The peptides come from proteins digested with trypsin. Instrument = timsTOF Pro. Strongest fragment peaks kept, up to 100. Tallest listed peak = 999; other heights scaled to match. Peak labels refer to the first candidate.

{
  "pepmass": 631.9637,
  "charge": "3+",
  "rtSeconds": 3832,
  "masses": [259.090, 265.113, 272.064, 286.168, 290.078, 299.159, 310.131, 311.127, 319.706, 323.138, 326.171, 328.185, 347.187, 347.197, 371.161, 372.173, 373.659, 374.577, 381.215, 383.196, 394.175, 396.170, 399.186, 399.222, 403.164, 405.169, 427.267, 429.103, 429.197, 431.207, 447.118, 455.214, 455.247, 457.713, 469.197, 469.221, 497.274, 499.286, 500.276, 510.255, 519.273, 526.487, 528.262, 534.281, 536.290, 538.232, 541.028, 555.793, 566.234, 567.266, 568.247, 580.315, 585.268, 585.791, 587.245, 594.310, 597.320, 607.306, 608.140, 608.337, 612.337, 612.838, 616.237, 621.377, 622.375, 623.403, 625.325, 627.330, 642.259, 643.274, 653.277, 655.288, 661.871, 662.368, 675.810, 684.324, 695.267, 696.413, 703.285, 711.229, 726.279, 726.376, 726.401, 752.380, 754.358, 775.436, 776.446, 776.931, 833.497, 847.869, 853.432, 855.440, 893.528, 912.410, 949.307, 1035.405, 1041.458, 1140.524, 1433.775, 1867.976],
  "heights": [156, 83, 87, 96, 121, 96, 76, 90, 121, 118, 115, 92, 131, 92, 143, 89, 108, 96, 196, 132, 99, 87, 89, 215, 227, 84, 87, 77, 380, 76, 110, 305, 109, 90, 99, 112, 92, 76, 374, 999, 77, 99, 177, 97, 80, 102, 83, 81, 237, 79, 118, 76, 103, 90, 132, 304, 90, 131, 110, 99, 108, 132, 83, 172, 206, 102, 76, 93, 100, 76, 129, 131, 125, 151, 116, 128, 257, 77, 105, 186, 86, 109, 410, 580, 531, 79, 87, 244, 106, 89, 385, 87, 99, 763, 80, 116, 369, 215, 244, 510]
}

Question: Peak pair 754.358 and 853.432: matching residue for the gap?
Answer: Gap: 99.074 | Match: valine (V) | Residue mass: 99.068

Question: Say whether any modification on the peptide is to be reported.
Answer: Affirmative: carbamidomethylation on C10.

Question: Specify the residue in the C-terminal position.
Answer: Lysine [K].

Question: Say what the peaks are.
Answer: y3 +EAK (347.197); y4 +Y (510.255); y6 +EI (752.380); y7 +C[+57.0215] (912.410); y8 +E (1041.458); y9 +V (1140.524); b4 (399.222); b5 +E (528.262); b6 +P (625.325); b7 +E (754.358); b8 +V (853.432); b4-H2O (381.215); b6-H2O (607.306); a6 (597.320); internal-PEV (326.171); internal-IEE (372.173); internal-C[+57.0215]EI (403.164); internal-GIEE (429.197); internal-EPEV (455.214)

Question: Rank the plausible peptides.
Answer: VGIEEPEVEC[+57.0215]EIYEAK
Assignment confidence: 99%
Other candidates: none

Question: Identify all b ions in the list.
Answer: b4, b5, b6, b7 and b8.